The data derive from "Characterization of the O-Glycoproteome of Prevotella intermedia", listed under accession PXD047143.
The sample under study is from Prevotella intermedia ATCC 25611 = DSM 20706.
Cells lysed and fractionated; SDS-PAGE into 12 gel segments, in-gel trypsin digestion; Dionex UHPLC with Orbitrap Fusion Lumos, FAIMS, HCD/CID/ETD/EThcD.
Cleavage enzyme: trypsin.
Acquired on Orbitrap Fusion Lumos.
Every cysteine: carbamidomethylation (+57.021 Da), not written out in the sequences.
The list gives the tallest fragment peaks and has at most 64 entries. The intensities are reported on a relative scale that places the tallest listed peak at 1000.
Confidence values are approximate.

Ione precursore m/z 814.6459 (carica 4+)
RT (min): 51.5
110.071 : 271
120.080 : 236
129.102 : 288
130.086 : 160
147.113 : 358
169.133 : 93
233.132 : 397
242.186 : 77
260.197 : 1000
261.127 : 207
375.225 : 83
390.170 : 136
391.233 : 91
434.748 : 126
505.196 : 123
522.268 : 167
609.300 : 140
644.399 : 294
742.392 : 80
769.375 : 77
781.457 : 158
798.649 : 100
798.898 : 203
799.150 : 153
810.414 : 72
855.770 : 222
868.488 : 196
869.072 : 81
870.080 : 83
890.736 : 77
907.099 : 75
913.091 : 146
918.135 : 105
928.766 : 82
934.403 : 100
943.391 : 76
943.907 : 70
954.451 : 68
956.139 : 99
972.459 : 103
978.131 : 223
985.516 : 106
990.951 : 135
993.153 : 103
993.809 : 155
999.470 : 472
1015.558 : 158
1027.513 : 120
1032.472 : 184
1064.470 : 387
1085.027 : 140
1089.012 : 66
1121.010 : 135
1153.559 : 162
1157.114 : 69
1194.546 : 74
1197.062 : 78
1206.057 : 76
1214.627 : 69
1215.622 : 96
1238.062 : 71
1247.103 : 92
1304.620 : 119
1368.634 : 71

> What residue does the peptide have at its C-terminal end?
Lysine (K)

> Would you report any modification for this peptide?
Yes. To report: oxidation on M1.

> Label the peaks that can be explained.
y1	147.113
y2	260.197
y3	375.225
y6	644.399
y7	781.457
y7^2	391.233
y8	868.488
y8^2	434.748
y9	1015.558
y20^2	1157.114
y21^2	1214.627
y22^3	855.770
y24^3	956.139
b2	261.127
b3	390.170
b4	505.196
b17^2	1064.470
b18^2	1121.010
b19^2	1194.546
b20^2	1238.062
b25^3	999.470
y1-H2O	129.102
y1-NH3	130.086
y2-H2O	242.186
b15-H2O^2	934.403
b16-H2O^2	990.951
a2	233.132
prec-CH4SO^4	798.649
Imm-H	110.071
Imm-F	120.080
prec-CH4SO^4 13C	798.898
prec-CH4SO^4 13C2	799.150

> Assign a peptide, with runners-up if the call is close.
{"M[Oxidation]LEDWHDAEQIREESLELFSHGLVDLK": "99%"}

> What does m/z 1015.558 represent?
It is y9 at m/z 1015.558: the last 9 residues (FSHGLVDLK), charge 1+.

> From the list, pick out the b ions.
b2, b3, b4, b17, b18, b19, b20 and b25.